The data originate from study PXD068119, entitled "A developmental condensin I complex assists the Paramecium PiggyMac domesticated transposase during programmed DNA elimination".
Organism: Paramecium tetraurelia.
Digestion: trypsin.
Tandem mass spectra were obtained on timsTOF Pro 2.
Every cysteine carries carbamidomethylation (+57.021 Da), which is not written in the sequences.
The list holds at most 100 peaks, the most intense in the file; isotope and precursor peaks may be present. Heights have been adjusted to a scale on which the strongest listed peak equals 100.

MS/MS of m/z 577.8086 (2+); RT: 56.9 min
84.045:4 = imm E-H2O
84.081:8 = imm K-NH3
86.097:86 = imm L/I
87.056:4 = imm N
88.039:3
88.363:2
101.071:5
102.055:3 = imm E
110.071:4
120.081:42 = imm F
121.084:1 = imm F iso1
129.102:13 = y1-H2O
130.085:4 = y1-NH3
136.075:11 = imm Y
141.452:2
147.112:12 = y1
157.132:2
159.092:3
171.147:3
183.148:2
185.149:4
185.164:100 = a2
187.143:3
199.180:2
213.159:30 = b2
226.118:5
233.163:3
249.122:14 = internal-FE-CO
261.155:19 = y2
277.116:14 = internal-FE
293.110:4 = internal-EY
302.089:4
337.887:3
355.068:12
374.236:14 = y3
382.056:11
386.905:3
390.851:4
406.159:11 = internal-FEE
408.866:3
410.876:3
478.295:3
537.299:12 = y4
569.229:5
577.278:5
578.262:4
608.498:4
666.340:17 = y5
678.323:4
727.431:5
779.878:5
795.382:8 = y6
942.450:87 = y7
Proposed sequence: VIFEEYLNK
Estimated probability: 99%
Mass error: +0.6 ppm | Share of listed intensity explained: 81% | Bond coverage: 7 of 8 | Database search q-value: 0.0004 | Neutral mass: 1153.603 Da | Order not shown by the fragments: V1-I2